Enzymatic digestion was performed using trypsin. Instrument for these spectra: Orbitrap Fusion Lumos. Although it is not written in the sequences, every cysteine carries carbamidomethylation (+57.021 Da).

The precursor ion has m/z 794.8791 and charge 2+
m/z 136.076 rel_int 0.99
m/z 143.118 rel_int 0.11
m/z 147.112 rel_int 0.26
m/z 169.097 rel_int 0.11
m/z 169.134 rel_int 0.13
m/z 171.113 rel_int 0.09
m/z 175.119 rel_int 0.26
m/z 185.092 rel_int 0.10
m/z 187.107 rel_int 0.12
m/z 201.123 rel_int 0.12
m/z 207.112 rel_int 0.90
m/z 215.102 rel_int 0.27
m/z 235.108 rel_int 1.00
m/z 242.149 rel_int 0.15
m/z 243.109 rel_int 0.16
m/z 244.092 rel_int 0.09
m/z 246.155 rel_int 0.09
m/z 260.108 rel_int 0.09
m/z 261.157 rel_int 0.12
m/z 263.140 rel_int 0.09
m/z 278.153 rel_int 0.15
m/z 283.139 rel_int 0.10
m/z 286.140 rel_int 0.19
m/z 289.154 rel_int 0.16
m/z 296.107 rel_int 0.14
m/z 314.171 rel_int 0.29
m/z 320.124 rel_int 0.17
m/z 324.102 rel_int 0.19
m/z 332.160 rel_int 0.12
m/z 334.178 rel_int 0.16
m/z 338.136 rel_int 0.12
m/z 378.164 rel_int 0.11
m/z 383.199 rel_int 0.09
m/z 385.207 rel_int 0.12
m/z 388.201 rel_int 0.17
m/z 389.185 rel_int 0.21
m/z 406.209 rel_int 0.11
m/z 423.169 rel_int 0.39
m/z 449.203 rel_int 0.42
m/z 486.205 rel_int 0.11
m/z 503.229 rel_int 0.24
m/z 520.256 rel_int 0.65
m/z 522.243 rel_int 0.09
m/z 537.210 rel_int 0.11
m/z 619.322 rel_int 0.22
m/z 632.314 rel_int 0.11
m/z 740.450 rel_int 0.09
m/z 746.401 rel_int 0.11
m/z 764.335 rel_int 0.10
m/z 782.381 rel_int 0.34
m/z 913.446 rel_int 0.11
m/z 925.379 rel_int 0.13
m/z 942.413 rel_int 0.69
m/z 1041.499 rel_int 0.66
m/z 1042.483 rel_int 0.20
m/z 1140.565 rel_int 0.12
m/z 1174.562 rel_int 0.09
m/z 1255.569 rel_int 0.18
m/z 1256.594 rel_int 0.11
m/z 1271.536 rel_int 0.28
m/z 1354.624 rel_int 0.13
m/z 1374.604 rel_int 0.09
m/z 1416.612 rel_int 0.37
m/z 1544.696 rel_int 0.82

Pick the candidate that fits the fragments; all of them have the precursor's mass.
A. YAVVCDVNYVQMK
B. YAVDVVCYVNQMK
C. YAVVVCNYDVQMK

B fits best.

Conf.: confident
Annotated peaks: 235.108 -> b2; 136.076 -> imm. Y; 207.112 -> a2; 942.413 -> y7; 1041.499 -> y8; 520.256 -> y4; 449.203 -> b4; 423.169 -> internal VCY; 782.381 -> y6; 314.171 -> internal VDV; 215.102 -> internal VD; 147.112 -> y1; 503.229 -> y4-NH3; 619.322 -> y5; 389.185 -> y3-NH3; 324.102 -> internal CY; 286.140 -> internal AVD; 1255.569 -> y10; 388.201 -> y3-H2O; 243.109 -> internal NQ; 334.178 -> b3; 278.153 -> y2; 296.107 -> internal CY-CO; 925.379 -> y7-NH3; 1354.624 -> y11; 187.107 -> internal VD-CO; 1140.565 -> y9; 385.207 -> internal AVDV; 406.209 -> y3; 537.210 -> internal CYVN; 143.118 -> internal AV-CO; 263.140 -> internal YV; 171.113 -> internal AV; 260.108 -> internal VC